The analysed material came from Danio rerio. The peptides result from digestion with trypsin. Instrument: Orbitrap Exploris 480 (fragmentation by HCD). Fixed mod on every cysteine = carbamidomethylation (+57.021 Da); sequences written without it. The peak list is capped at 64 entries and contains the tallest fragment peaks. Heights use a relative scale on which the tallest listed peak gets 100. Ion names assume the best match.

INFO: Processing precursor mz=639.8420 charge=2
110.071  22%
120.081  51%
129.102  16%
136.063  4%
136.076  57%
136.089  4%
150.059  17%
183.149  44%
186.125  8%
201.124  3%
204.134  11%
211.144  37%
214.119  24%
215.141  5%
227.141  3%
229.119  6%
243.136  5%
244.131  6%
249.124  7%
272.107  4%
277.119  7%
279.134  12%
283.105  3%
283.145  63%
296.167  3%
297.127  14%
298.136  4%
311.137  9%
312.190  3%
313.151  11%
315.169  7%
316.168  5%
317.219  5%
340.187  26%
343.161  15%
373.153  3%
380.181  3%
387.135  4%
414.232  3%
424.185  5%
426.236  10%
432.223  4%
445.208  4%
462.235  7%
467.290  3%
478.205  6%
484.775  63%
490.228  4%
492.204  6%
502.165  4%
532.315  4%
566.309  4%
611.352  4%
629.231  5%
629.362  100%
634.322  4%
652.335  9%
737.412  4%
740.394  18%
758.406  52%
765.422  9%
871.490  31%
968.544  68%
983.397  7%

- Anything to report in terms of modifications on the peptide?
  No modifications to list.

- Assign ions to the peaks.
  imm F (120.081) | y(1)-H2O (129.102) | imm Y (136.076) | int. PL-CO (183.149) | y(2)-H2O (186.125) | y(2) (204.134) | int. PL (211.144) | int. LE-CO (215.141) | int. LE (243.136) | a(2) (283.145) | b(2) (311.137) | int. PSQ (313.151) | y(3) (317.219) | int. PLE (340.187) | int. PSQI (426.236) | y(9)++ (484.775) | y(5) (532.315) | y(10)++ (566.309) | y(6)-H2O (611.352) | y(6) (629.362) | int. PLEPSQ (652.335) | y(7)-H2O (740.394) | y(7) (758.406) | y(8) (871.490) | y(9) (968.544)

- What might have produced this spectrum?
  FYPLEPSQIGK [99%]

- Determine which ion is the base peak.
  mz=629.362; ion=y(6); description=the last 6 residues (PSQIGK), charge 1+

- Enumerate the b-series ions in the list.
  b2.